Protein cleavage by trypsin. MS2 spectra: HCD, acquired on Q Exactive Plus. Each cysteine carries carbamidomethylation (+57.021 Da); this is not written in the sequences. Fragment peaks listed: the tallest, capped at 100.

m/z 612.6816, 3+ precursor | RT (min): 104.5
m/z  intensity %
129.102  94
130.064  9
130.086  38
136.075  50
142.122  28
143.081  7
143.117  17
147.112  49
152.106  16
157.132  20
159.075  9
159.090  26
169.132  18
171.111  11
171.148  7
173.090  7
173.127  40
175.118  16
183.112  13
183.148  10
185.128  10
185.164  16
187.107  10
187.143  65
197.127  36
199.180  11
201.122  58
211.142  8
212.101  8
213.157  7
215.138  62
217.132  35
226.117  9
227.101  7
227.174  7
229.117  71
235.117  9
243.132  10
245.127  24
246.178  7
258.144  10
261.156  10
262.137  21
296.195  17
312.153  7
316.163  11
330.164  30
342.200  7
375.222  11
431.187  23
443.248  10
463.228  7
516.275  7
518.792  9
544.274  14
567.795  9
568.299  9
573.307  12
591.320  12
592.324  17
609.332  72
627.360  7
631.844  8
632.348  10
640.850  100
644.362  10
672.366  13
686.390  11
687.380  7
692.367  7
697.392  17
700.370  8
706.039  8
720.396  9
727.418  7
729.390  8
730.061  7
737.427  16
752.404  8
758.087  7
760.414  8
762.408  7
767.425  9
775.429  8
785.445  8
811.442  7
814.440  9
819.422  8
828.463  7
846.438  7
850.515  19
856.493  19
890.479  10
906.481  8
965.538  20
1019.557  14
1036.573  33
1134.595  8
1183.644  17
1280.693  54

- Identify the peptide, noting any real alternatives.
  LTVEIPFADLKPHLDK
Reliability: 0.99

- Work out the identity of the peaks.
  y11^2 = 640.850 | y1-H2O = 129.102 | y5 = 609.332 | VE internal = 229.117 | a2 = 187.143 | b2 = 215.138 | TV internal = 201.122 | y11 = 1280.693 | y1 = 147.112 | TV-CO internal = 173.127 | y1-NH3 = 130.086 | b2-H2O = 197.127 | PF-CO internal = 217.132 | y9 = 1036.573 | TVE internal = 330.164 | PF internal = 245.127 | PFAD internal = 431.187 | y2 = 262.137 | y8 = 965.538 | y7 = 850.515 | y12^2 = 697.392 | y10 = 1183.644 | b3-H2O = 296.195 | y10^2 = 592.324 | y6 = 737.427 | PFADL internal = 544.274 | TV-H2O internal = 183.112 | PFADLK internal = 672.366 | y5-H2O = 591.320 | PFA internal = 316.163 | y3 = 375.222 | IP-CO internal = 183.148 | EI internal = 243.132 | b4 = 443.248 | y11-H2O^2 isotope = 632.348 | y6-NH3 = 720.396 | PH internal = 235.117 | y9^2 = 518.792 | y11-H2O^2 = 631.844 | IP internal = 211.142 | VEI internal = 342.200 | y14^2 = 811.442 | TVE-H2O internal = 312.153 | PHLD internal = 463.228

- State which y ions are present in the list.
  y1, y2, y3, y5, y6, y7, y8, y9, y10, y11, y12 and y14.

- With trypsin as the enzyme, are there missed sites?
  No, none.

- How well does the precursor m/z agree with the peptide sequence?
  Calculated m/z: 612.6804; error: +2.0 ppm.